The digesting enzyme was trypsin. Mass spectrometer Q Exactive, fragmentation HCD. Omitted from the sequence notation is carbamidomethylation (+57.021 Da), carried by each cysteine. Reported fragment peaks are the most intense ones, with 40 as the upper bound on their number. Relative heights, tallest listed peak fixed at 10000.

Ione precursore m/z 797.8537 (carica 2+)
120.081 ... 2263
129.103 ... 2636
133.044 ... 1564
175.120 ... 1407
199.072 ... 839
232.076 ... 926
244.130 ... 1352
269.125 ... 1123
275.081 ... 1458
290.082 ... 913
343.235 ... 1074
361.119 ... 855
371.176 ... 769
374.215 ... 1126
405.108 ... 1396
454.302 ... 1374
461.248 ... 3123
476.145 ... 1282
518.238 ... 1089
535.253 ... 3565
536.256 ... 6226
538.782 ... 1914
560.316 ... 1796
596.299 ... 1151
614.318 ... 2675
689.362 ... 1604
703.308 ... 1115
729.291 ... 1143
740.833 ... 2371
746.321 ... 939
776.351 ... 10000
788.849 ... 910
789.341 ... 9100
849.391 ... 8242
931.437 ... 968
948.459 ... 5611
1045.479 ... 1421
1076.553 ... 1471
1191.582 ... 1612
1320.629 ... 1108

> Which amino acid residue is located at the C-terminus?
The residue is arginine (R).

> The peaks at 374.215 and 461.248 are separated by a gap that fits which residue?
Observed difference: 87.033. Matching residue: serine (S). Residue mass: 87.032.

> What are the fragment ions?
m/z 175.120: y1 +R
m/z 374.215: y4 +GAA
m/z 461.248: y5 +S
m/z 560.316: y6 +V
m/z 689.362: y7 +E
m/z 849.391: y8 +C
m/z 948.459: y9 +V
m/z 1076.553: y10 +K
m/z 538.782: y10^2+
m/z 1191.582: y11 +D
m/z 596.299: y11^2+
m/z 1320.629: y12 +E
m/z 740.833: y13^2+ +C
m/z 275.081: b2 +[+43.0058]-AC
m/z 746.321: b6
m/z 931.437: y9-17
m/z 729.291: b6-17
m/z 788.849: prec-18^2+
m/z 789.341: prec-17^2+
m/z 244.130: int(DK)
m/z 290.082: int(CE)
m/z 405.108: int(CED)
m/z 133.044: immonium C(cam)

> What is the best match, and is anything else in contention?
[+43.0058]-ACEDKVCEVSGAAR, 0.85 or another sequence or form, 0.15

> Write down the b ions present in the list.
b2 and b6.

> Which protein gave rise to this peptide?
Vitellogenin (NEMVEDRAFT_v1g205229, A7S177), residues 1398 to 1411.

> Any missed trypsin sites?
The enzyme failed to cut after K5, giving a count of 1.